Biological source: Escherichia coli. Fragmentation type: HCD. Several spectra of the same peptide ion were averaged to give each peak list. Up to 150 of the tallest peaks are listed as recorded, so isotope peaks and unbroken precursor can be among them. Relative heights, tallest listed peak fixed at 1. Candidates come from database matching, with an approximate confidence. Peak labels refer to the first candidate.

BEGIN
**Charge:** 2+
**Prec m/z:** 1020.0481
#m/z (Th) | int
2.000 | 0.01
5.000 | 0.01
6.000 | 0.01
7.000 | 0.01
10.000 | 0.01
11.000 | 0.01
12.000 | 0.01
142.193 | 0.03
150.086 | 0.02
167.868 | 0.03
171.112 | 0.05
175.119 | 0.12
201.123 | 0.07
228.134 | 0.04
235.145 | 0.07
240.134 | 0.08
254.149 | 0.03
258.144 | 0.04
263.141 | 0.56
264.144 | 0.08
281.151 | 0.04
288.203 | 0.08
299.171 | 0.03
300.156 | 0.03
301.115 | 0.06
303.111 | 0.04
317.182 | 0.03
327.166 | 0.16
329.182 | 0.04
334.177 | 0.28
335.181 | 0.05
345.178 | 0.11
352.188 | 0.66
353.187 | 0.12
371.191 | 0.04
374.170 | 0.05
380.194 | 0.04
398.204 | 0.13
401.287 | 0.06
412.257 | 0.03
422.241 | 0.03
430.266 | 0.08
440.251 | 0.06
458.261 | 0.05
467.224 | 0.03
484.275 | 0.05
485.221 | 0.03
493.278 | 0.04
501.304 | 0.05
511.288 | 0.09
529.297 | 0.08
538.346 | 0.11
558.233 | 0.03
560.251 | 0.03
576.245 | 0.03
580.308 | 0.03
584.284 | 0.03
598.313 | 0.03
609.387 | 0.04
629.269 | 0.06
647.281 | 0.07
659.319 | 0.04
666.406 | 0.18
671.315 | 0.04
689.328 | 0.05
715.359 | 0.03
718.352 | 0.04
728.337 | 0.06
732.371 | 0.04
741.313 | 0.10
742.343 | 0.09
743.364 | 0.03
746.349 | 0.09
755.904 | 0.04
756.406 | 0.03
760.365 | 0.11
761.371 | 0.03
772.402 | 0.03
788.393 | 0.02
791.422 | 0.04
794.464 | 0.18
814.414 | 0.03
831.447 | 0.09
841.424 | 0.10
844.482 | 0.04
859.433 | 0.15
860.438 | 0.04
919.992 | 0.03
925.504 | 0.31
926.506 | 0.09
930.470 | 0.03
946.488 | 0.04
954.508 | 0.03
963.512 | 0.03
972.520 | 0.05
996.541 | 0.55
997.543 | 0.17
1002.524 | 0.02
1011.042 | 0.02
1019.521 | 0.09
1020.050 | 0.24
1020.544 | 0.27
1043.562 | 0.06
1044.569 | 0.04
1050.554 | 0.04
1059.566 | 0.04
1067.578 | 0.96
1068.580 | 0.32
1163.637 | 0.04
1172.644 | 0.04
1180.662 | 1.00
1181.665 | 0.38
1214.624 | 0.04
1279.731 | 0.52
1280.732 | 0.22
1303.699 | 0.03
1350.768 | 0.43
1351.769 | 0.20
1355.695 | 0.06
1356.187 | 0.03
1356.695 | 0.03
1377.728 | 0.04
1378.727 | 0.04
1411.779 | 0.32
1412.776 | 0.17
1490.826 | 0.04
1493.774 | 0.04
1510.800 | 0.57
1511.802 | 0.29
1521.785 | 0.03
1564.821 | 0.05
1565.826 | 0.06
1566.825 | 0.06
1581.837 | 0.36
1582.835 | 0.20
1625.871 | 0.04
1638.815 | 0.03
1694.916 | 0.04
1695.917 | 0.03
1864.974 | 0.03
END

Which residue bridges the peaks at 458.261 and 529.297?
Spacing 71.036 -> alanine (A), residue mass 71.037.

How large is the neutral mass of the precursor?
2038.082 Da = 2 × (m/z − 1.00728).

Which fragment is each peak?
175.119 = y1, 288.203 = y2, 401.287 = y3, 538.346 = y4, 609.387 = y5, 666.406 = y6, 794.464 = y7, 925.504 = y8, 996.541 = y9, 1067.578 = y10, 1180.662 = y11, 1279.731 = y12, 1350.768 = y13, 1510.800 = y14, 755.904 = y14^2, 1581.837 = y15, 791.422 = y15^2, 1694.916 = y16, 919.992 = y18^2, 963.512 = y19^2, 201.123 = b2, 258.144 = b3, 345.178 = b4, 458.261 = b5, 529.297 = b6, 689.328 = b7, 760.365 = b8, 859.433 = b9, 972.520 = b10, 1043.562 = b11, 1638.815 = b17, 1864.974 = b19, 1050.554 = y10-NH3, 1163.637 = y11-NH3, 1493.774 = y14-NH3, 1564.821 = y15-NH3, 240.134 = b3-H2O, 327.166 = b4-H2O, 440.251 = b5-H2O, 511.288 = b6-H2O, 671.315 = b7-H2O, 841.424 = b9-H2O, 954.508 = b10-H2O, 317.182 = a4, 430.266 = a5, 501.304 = a6, 732.371 = a8, 831.447 = a9, 1011.042 = precursor-H2O^2, 1020.050 = precursor^2, 171.112 = internal AV, 303.111 = internal AC(cam)A, 329.182 = internal GSLA, 756.406 = y14^2 iso1, 761.371 = b8 iso1, 860.438 = b9 iso1, 926.506 = y8 iso1, 997.543 = y9 iso1, 1020.544 = precursor^2 iso1, 1044.569 = b11 iso1, 1068.580 = y10 iso1, 1181.665 = y11 iso1, 1280.732 = y12 iso1, 1351.769 = y13 iso1, 1511.802 = y14 iso1, 1565.826 = y15-NH3 iso1, 1566.825 = y15-NH3 iso2, 1582.835 = y15 iso1, 1695.917 = y16 iso1

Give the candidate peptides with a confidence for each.
LSGSLAC(cam)AVIAAMQGAHIIR (high)

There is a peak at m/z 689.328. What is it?
m/z 689.328, ion b7, the first 7 residues (LSGSLAC), charge 1+.

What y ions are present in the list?
y1, y2, y3, y4, y5, y6, y7, y8, y9, y10, y11, y12, y13, y14, y15, y16, y18 and y19.

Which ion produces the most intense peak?
m/z 1180.662, ion y11, the last 11 residues (IAAMQGAHIIR), charge 1+.

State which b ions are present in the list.
b2, b3, b4, b5, b6, b7, b8, b9, b10, b11, b17 and b19.